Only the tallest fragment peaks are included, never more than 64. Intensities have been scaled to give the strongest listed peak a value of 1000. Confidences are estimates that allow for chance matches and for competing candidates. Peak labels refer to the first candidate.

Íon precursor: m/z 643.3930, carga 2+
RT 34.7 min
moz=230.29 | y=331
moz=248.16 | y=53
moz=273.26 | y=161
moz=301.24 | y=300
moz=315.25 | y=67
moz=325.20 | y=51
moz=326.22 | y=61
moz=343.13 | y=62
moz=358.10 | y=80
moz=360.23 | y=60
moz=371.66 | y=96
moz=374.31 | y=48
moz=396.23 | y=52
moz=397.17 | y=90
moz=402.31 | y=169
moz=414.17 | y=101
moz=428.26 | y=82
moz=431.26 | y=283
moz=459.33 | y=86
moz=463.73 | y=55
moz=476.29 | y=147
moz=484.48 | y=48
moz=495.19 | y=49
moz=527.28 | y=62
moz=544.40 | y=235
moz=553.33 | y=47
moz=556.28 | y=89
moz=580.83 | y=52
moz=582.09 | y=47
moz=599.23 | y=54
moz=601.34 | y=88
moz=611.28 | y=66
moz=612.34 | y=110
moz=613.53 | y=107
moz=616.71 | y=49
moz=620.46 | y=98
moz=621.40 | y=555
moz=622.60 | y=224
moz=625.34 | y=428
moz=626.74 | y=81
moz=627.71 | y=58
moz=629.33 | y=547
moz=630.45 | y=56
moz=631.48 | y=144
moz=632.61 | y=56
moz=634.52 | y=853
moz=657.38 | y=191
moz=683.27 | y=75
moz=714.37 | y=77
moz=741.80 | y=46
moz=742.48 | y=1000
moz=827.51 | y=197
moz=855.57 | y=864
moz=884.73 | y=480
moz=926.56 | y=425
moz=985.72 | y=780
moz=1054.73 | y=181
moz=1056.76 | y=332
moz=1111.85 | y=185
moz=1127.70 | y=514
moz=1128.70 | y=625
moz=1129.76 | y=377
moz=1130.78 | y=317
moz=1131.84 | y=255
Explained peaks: [(360.23, "y3"), (544.40, "y5"), (657.38, "y6"), (827.51, "y7"), (884.73, "y8"), (985.72, "y9"), (301.24, "b1"), (402.31, "b2"), (459.33, "b3"), (629.33, "b4"), (742.48, "b5"), (855.57, "b6"), (428.26, "b6^2"), (926.56, "b7"), (1054.73, "b8"), (1111.85, "b9"), (343.13, "y3-NH3"), (527.28, "y5-NH3"), (611.28, "b4-H2O"), (612.34, "b4-NH3"), (273.26, "a1"), (374.31, "a2"), (601.34, "a4"), (414.17, "y4-NH3 or y7^2"), (431.26, "y4 or a3"), (634.52, "precursor-H2O^2"), (630.45, "b4 M+1")]
Interpretation: (+229.16)-ATGK(+42.01)LIAQGR (firm)
Mods: a TMT 6/10/11-plex tag on the N-terminus and acetylation on K4 | Monoisotopic mass: 1284.7717 Da | Precursor mass error: -0.2 ppm | Intensity explained: 57% | Cleavages seen: 9 of 9 | Protein: Acyl-coenzyme A thioesterase 13 (ACOT13, Q9NPJ3) | Position in protein: 124-133 | Protein's organism: Homo sapiens | Observed mass: 1284.771 Da | Order not fixed by the main ion series: none

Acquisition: Sample from Homo sapiens. Sample conditions: material: cells; health: high grade serous ovarian cancer; extract: acetyl-lysine peptide enrichment (acetylome); multiplexed conditions: cell line pairs (platinum-sensitive and resistant), carboplatin 8 h, 24 h or vehicle, plus bridge channel. Cleavage enzyme: trypsin. The measurements used Orbitrap Fusion as the mass spectrometer and CID for fragmentation. Low-resolution MS/MS; allow 0.5 m/z on fragment masses.